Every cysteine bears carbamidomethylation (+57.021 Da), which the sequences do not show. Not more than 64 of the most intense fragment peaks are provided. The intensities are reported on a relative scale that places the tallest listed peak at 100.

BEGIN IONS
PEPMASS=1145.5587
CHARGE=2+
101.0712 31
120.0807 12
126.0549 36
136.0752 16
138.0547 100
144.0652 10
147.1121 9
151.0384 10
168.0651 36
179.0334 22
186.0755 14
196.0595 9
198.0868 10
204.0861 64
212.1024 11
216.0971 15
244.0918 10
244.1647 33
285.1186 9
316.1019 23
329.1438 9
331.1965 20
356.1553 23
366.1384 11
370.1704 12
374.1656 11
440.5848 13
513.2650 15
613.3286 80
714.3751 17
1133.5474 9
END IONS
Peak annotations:
m/z 101.0712: immonium Q
m/z 136.0752: immonium Y
m/z 147.1121: y1
m/z 244.1647: y2
m/z 329.1438: int NVD
m/z 331.1965: y3
m/z 356.1553: b4-H2O
m/z 370.1704: int PGQS
m/z 374.1656: b4
m/z 613.3286: y6
m/z 714.3751: y7
m/z 1133.5474: y10
Top candidate: ASQSVGINVDWYQQTPGQSPK 0.90
PTMs: none
Chemical formula: C100H152N28O34
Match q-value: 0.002
Observed mass: 2289.103 Da

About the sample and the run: The sample comes from Rattus norvegicus. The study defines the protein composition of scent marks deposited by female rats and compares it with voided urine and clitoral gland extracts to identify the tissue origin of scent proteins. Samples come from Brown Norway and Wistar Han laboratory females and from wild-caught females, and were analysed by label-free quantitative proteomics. The sample: method: nanoLC-MS/MS, data-dependent acquisition, label-free. Digest: trypsin.